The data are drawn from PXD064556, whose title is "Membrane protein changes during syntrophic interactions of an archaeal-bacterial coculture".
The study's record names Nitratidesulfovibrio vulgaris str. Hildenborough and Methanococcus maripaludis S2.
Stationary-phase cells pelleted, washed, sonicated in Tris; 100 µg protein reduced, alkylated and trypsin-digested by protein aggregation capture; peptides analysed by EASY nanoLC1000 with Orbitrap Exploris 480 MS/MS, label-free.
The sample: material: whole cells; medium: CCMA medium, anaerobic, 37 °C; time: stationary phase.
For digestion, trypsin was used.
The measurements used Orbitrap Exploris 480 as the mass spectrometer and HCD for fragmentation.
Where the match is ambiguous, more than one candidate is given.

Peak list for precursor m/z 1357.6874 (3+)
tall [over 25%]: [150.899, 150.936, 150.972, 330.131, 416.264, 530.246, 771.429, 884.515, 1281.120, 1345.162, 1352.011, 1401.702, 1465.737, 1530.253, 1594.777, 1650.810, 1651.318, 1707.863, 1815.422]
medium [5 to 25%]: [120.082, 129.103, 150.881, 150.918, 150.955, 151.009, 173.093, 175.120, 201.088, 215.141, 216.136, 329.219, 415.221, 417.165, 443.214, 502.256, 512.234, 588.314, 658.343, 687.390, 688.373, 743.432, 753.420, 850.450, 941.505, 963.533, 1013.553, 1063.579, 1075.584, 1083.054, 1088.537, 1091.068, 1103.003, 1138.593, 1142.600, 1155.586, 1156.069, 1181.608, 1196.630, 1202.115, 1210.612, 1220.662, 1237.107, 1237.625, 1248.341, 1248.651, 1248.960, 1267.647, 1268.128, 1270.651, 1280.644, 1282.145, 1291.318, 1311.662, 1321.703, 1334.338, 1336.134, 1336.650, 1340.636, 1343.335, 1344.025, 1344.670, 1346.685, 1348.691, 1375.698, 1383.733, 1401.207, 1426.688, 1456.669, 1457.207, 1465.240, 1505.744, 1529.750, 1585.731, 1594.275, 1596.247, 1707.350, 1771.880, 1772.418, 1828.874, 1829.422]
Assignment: AEEISKIIEEQIQSYEQRVEMSETGTVLYVGDGIAR
P(correct): 0.99
Other contenders: nothing close
Modified residues: none
Theoretical neutral mass: 4070.0154 Da
Explained intensity: 66%
Bonds covered: 25 of 35
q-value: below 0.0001
From protein: ATP synthase subunit alpha (atpA, Q72E02)
Position in protein: 5-40
Neutral mass: 4070.040 Da
Fragment ions:
  173.09 a2
  175.12 y1
  201.09 b2
  216.14 internal SK
  329.22 internal ISK
  330.13 b3
  415.22 a4
  416.26 y4
  443.21 b4
  502.26 a5
  512.23 b5-H2O
  530.25 b5
  588.31 y6
  658.34 b6
  687.39 y7
  743.43 a7
  753.42 b7-H2O
  771.43 b7
  850.45 y8
  884.52 b8
  963.53 y9
  1013.55 b9
  1091.07 y20^2
  1142.60 b10
  1155.59 y21^2
  1202.12 b20^2
  1220.66 y12
  1237.11 y22^2
  1267.65 b21^2
  1270.65 b11
  1280.64 y23^2
  1321.70 y13
  1336.13 y24-NH3^2
  1344.67 y24^2
  1345.16 y24^2 iso1
  1352.01 precursor-NH3^3
  1375.70 b23^2
  1383.73 b12
  1401.21 y25^2
  1401.70 y25^2 iso1
  1465.24 y26^2
  1465.74 y26^2 iso1
  1529.75 y27^2
  1530.25 y27^2 iso1
  1585.73 y28-NH3^2
  1594.28 y28^2
  1594.78 y28^2 iso1
  1650.81 y29^2
  1651.32 y29^2 iso1
  1707.35 y30^2
  1707.86 y30^2 iso1